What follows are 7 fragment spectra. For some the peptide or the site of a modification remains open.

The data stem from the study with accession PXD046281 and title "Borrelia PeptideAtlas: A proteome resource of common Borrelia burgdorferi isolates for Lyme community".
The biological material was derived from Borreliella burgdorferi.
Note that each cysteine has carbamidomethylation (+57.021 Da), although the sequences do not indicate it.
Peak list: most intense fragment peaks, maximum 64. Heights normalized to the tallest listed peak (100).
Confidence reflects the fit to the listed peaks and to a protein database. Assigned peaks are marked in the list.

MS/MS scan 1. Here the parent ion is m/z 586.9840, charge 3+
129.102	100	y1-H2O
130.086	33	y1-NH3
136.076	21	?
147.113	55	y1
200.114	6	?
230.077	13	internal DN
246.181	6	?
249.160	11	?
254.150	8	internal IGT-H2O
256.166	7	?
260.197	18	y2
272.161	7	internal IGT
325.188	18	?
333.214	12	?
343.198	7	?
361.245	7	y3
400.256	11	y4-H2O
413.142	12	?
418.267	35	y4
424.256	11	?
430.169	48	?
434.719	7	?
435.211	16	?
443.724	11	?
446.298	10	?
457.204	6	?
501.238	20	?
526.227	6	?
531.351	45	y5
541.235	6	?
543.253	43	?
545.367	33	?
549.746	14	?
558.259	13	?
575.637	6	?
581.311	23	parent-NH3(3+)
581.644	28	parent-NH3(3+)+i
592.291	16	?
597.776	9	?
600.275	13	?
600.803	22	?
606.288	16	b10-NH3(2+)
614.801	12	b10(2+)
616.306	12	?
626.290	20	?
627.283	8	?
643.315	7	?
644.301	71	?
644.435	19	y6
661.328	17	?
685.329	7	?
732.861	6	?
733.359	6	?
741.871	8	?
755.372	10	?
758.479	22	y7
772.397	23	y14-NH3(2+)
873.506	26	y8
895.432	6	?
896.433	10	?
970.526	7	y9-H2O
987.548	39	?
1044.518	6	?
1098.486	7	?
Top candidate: [Acetyl]-RDDLTKN[Deamidated]DNIIGTIK 0.70; or [Acetyl]-RDDLTKNDNIIGTIK via the M+1 peak 0.20

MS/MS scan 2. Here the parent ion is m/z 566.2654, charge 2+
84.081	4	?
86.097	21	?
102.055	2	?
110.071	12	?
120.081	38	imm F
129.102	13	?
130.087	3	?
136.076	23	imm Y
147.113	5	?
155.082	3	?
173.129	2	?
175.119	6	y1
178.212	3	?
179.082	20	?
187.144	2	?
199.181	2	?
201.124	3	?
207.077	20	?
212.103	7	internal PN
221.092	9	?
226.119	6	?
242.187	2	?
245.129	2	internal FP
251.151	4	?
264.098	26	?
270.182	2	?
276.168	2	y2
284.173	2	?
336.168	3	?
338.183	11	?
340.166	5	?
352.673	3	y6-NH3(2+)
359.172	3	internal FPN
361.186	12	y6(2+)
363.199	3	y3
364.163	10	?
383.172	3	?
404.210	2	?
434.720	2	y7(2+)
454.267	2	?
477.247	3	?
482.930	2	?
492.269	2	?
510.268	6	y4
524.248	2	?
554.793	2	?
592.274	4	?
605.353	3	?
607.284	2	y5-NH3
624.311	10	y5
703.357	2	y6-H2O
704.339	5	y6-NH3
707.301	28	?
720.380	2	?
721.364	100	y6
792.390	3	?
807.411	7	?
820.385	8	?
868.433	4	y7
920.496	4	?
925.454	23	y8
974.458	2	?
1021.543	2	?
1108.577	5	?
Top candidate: [Acetyl]-YGFPNFSTR via the M+1 peak 0.90
PTMs: acetylation on the N-terminus; Monoisotopic mass: 1129.5193 Da; Cleavages seen: 8 of 8

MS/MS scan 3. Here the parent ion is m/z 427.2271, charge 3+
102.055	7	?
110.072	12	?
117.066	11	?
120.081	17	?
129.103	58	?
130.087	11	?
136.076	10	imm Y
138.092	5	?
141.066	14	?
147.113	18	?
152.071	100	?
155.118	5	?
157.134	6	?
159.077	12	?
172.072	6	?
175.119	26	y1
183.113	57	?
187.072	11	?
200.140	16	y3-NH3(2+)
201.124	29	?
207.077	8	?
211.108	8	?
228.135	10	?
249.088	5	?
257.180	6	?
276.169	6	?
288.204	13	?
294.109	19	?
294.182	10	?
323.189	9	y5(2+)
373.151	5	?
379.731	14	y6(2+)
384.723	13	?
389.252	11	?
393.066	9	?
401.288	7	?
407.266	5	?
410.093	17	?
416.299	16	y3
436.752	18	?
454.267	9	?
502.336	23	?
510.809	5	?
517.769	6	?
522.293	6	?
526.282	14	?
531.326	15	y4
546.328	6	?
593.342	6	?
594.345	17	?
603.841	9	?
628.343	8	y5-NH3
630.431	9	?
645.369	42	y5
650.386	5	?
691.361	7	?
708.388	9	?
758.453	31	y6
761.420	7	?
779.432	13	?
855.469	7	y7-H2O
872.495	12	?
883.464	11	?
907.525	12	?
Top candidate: KYN[Deamidated]DLNN[Deamidated]IKR 0.95
PTMs: deamidation on N3 and deamidation on N7; Monoisotopic mass: 1278.6568 Da; Cleavages seen: 5 of 9

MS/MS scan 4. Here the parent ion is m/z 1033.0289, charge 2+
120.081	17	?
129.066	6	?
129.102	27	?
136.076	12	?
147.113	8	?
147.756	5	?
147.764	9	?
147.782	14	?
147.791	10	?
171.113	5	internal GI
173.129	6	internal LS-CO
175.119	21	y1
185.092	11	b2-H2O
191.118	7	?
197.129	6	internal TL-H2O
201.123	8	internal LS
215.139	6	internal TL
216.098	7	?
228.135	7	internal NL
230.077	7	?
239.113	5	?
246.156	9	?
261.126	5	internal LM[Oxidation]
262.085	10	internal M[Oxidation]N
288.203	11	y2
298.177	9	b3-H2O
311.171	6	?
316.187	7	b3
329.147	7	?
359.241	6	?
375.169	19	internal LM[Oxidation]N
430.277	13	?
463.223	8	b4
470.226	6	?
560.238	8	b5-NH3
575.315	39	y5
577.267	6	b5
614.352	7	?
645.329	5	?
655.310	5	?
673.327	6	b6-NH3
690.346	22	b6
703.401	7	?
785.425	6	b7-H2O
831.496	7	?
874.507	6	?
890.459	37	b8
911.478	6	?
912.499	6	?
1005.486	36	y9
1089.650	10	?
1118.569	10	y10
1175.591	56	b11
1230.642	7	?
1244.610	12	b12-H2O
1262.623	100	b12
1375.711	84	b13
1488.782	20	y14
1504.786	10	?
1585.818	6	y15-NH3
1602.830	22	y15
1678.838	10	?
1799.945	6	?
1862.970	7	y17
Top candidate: TTLM[Oxidation]NLLSGIDSLDTGEIR 0.99
PTMs: oxidation on M4; Monoisotopic mass: 2064.0409 Da; Cleavages seen: 14 of 18

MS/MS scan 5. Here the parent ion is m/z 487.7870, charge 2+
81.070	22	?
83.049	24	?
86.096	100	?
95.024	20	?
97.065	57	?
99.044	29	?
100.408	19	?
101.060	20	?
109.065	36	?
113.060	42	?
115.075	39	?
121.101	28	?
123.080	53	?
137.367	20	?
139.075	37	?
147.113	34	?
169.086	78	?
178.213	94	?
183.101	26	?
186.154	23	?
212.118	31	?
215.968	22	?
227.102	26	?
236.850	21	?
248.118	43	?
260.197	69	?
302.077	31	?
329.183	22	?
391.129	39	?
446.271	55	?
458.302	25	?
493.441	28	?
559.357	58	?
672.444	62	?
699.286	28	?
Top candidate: no peptide assigned

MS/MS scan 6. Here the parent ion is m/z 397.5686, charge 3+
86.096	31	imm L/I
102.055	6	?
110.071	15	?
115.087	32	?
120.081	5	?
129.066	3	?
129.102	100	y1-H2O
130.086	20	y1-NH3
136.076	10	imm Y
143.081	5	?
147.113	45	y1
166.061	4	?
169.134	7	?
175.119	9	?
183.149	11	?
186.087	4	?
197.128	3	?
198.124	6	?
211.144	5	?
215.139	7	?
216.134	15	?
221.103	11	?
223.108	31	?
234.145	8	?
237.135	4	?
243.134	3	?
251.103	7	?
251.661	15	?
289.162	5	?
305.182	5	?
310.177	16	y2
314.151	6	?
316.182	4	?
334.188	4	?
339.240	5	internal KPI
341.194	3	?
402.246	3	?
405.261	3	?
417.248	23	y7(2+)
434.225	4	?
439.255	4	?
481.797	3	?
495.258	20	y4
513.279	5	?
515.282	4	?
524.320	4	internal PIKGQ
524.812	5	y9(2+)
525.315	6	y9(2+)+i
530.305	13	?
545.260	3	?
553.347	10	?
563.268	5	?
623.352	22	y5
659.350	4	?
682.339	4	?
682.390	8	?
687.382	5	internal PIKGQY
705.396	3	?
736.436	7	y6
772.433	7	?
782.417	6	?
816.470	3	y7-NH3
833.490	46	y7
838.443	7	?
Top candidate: [Acetyl]-VSKPIKGQYK via the M+1 peak 0.90
PTMs: acetylation on the N-terminus; Monoisotopic mass: 1188.6867 Da; Cleavages seen: 7 of 9

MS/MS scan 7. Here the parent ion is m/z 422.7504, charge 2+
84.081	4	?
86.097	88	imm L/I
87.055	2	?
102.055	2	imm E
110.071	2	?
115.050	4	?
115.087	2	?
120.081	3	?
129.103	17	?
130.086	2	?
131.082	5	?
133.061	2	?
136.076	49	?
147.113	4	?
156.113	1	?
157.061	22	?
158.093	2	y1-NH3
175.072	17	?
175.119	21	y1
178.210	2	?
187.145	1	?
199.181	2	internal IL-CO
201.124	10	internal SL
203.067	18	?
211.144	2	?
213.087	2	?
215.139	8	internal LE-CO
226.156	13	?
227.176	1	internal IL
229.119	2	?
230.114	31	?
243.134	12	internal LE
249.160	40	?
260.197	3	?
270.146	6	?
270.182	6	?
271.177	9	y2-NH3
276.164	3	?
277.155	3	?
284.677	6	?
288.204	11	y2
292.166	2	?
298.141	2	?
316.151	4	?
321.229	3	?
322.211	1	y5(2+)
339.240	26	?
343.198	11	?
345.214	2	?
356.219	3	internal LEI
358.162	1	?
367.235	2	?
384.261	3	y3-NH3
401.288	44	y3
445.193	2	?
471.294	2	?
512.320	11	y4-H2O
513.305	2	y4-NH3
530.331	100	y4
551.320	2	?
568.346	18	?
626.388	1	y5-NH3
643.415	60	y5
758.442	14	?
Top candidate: [Glu->pyro-Glu]-ESLEILR via the M+3 peak 0.90
PTMs: cyclisation to pyroglutamate on the N-terminus; Monoisotopic mass: 840.4705 Da; Cleavages seen: 5 of 6